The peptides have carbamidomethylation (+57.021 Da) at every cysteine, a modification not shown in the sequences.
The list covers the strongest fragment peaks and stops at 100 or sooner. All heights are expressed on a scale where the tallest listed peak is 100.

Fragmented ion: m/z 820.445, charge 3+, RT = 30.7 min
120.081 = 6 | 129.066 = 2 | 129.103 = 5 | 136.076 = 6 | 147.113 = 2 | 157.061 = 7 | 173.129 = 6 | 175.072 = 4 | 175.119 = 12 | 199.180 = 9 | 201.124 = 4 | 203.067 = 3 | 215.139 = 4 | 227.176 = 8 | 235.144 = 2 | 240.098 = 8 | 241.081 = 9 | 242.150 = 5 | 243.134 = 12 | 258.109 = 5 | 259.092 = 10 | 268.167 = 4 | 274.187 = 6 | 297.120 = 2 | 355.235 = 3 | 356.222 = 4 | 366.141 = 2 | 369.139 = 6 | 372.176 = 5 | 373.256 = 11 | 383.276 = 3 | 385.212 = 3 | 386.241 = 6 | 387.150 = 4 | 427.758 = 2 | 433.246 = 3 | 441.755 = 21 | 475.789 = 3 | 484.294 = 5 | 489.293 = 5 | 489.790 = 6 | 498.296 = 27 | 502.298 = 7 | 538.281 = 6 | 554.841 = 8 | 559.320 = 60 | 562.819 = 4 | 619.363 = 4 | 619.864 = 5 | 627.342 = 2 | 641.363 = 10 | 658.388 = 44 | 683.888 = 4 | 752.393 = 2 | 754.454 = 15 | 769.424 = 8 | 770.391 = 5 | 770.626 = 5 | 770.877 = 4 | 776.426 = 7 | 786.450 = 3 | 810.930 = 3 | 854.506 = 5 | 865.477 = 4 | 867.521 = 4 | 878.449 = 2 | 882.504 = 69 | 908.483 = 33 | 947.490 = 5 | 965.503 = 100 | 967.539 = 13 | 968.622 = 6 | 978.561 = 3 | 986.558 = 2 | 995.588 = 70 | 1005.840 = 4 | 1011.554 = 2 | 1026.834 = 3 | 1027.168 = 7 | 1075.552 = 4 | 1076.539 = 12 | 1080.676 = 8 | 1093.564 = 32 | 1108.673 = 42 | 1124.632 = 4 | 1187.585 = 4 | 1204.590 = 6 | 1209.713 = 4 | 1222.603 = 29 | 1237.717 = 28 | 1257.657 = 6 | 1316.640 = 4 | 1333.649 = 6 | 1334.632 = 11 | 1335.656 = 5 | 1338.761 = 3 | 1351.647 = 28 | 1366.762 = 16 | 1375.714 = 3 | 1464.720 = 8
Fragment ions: y1+ = 175.12, y2+ = 274.19, y3+ = 373.26, y4+ = 502.30, y5+ = 559.32, y6+ = 658.39, y8+ = 908.48, y9+ = 965.50, y10+ = 1093.56, y11+ = 1222.60, y12+ = 1351.65, y13+ = 1464.72, b2+ = 227.18, b3+ = 383.28, b5+ = 641.36, b7+ = 882.50, b7++ = 441.76, b8+ = 995.59, b8++ = 498.30, b9+ = 1108.67, b9++ = 554.84, b10+ = 1237.72, b10++ = 619.36, b11+ = 1366.76, b11++ = 683.89, b13++ = 776.43, y9-H2O+ = 947.49, y10-H2O+ = 1075.55, y10-NH3+ = 1076.54, y10-H2O++ = 538.28, y11-H2O+ = 1204.59, y12-H2O+ = 1333.65, y12-NH3+ = 1334.63, b7-NH3+ = 865.48, b7-NH3++ = 433.25, b8-NH3+ = 978.56, b8-H2O++ = 489.29, b8-NH3++ = 489.79, b14-H2O++ = 810.93, a2+ = 199.18, a7+ = 854.51, a9+ = 1080.68, a10+ = 1209.71, a11+ = 1338.76, EL-CO internal = 215.14, EQ-H2O internal = 240.10, EE-H2O internal = 241.08, LQ internal = 242.15, EL internal = 243.13, EQ internal = 258.11, EE internal = 259.09, LQL internal = 355.24, Q(deam)EQ-H2O internal = 369.14, EEL internal = 372.18, Q(deam)EQ internal = 387.15, immonium Y = 136.08, b10++ M+1 = 619.86
Plausible peptides:
* LLREELQLLQ(deam)EQGSYVGEVVR, probability 0.99
Modified residues: deamidation on Q10
Formula: C108H179N29O36
Explained intensity: 82%
Bond coverage: 16 of 20
Taxon: Homo sapiens
Measured neutral mass: 2458.313 Da
Order not shown by the fragments: L6-Q7, S14-Y15

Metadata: Taxon: Homo sapiens. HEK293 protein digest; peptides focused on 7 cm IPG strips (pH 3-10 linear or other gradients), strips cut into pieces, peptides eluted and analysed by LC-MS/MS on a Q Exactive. Recorded for this sample: run type: fraction series; strain: HEK293; material: cells; fraction: 08. Protease used: trypsin. Fragmentation mode: HCD.